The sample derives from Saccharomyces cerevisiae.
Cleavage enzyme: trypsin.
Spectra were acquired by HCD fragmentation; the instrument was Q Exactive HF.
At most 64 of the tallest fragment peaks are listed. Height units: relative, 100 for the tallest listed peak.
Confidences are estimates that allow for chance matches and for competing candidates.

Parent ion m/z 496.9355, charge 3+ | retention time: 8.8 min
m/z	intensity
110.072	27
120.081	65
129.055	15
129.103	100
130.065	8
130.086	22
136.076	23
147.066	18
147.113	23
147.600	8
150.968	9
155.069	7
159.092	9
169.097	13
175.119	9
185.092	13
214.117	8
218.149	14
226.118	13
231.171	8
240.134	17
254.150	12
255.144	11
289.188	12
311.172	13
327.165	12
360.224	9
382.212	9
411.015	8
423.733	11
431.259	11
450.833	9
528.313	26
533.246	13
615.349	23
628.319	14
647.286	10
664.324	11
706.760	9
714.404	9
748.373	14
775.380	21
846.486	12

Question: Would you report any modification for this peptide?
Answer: No reportable modification.

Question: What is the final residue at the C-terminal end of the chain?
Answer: K, that is, lysine.

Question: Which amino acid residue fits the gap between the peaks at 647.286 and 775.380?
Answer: The residue matching the gap of 128.094 is lysine (K), residue mass 128.095.

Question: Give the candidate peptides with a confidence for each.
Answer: FNRDNKVSPAAAAK (99%)

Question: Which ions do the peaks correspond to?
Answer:
147.11 y_1
218.15 y_2
289.19 y_3
360.22 y_4
431.26 y_5
528.31 y_6
615.35 y_7
714.40 y_8
533.25 b_4
647.29 b_5
775.38 b_6
129.10 y_1-H2O
130.09 y_1-NH3
214.12 int(AAA)
240.13 int(PAA)
311.17 int(PAAA)
327.17 int(SPAA)
120.08 F immonium

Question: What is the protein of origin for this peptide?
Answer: Small ribosomal subunit protein eS26B (RPS26B, P39939), residues 103 to 116.

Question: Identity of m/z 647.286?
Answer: The annotation at m/z 647.286 is b_5, which stands for the first 5 residues (FNRDN), charge 1+.

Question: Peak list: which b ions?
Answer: b4, b5 and b6.

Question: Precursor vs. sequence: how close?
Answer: From the calculated m/z, 496.9354, an error of +0.1 ppm follows.